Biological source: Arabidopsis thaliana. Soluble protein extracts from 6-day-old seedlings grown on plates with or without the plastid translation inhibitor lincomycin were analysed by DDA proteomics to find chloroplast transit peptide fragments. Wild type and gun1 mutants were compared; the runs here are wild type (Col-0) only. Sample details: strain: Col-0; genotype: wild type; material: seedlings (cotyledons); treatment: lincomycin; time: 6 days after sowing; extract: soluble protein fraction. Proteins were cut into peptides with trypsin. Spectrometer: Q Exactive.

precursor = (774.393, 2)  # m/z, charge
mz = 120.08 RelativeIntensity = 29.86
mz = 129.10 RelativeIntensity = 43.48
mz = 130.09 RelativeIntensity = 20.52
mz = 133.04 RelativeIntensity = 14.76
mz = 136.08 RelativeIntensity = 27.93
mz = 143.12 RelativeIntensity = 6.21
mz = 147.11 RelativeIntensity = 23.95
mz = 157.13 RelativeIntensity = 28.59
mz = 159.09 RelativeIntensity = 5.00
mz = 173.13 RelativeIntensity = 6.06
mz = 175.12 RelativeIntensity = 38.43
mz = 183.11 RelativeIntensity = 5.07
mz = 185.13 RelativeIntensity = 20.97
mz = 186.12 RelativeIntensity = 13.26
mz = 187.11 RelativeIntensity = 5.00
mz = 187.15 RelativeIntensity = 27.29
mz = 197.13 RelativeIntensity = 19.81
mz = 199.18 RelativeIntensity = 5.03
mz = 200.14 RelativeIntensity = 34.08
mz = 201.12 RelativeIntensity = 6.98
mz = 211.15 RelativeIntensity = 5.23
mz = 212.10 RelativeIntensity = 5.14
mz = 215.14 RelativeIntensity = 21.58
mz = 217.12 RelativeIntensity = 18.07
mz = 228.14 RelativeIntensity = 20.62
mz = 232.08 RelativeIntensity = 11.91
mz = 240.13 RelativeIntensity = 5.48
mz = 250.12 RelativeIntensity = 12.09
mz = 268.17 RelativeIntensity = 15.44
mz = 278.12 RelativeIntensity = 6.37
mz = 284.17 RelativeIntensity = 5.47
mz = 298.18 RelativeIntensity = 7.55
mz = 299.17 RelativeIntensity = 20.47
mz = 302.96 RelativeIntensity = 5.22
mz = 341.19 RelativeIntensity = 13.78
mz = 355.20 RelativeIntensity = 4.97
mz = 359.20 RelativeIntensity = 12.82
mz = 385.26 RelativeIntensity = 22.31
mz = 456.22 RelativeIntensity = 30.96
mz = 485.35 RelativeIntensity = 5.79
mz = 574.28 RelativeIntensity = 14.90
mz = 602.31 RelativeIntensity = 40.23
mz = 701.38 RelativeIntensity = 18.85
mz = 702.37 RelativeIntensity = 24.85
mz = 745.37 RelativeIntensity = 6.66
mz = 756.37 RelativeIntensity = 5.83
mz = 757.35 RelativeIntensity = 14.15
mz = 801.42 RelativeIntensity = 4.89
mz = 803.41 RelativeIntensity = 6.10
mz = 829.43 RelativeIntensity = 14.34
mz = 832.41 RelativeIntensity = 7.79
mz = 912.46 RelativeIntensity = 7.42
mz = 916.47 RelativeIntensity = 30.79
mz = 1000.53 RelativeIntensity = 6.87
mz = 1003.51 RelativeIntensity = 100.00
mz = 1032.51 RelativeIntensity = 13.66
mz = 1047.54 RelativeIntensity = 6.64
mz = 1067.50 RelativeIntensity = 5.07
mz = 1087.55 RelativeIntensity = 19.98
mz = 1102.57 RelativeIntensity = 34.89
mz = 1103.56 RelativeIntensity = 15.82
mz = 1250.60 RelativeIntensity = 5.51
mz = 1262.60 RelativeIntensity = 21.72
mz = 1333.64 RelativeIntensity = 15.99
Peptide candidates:
1. LTAC[Carbamidomethyl]VSSQVGC[Carbamidomethyl]PLR, 0.99
Elemental formula: C63H110N20O21S2
Theoretical neutral mass: 1546.7596 Da
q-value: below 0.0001
Source protein: Radical SAM superfamily protein (At2g39670, F4IVY6)
Position in protein: 170-183
Residues the ladder does not order: L1-T2, V5-S6, P12-L13
Peaks accounted for: imm. C(cam) = 133.04 | y1 = 175.12 | a2 = 187.15 | b2-H2O = 197.13 | b2 = 215.14 | b3-H2O = 268.17 | y3 = 385.26 | y5 = 602.31 | y6 = 701.38 | y7 = 829.43 | y8 = 916.47 | b10 = 1003.51 | y10 = 1102.57 | y11 = 1262.60 | y12 = 1333.64